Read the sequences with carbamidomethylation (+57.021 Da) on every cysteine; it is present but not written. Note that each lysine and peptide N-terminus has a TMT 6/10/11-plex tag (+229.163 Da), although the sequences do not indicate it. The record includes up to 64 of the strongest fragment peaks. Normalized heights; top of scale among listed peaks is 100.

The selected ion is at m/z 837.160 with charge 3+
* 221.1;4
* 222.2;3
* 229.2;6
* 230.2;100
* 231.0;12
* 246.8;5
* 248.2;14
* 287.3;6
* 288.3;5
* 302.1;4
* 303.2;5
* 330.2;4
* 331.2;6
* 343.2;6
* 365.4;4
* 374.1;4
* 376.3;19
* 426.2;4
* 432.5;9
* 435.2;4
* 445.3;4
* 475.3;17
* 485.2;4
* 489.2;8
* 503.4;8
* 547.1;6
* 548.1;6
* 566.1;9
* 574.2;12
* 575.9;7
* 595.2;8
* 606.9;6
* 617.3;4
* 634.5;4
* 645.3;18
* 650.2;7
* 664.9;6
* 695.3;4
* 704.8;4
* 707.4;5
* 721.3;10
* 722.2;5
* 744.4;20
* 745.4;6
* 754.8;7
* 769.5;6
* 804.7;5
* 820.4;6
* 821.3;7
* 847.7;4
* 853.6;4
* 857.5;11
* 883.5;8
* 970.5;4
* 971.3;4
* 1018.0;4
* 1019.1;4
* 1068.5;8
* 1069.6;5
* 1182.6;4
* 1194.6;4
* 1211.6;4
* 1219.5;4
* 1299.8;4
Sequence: TTAAAVILKNPSYMDVK (99%)
Explained intensity: 35%
Backbone bonds with an ion: 13 of 16
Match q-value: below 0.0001
Taxon: Mus musculus
Order not shown by the fragments: P11-Y13, M14-D15
Annotation:
a1: 303.2
b1: 331.2
y1: 376.3
b2: 432.5
y2: 475.3
b3-18: 485.2
b3: 503.4
b4: 574.2
b5: 645.3
y4: 721.3
y4 iso1: 722.2
b6: 744.4
b6 iso1: 745.4
b7: 857.5
y11^2+: 883.5
b8: 970.5
y7: 1068.5
y7 iso1: 1069.6
y8: 1182.6

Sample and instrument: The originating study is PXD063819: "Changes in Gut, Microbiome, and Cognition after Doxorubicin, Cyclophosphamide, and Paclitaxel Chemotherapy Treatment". The sample analysed here came from Mus musculus. Proteolysis: trypsin. Tandem mass spectra were obtained on Orbitrap Eclipse. Fragment m/z values are accurate only to about 0.5.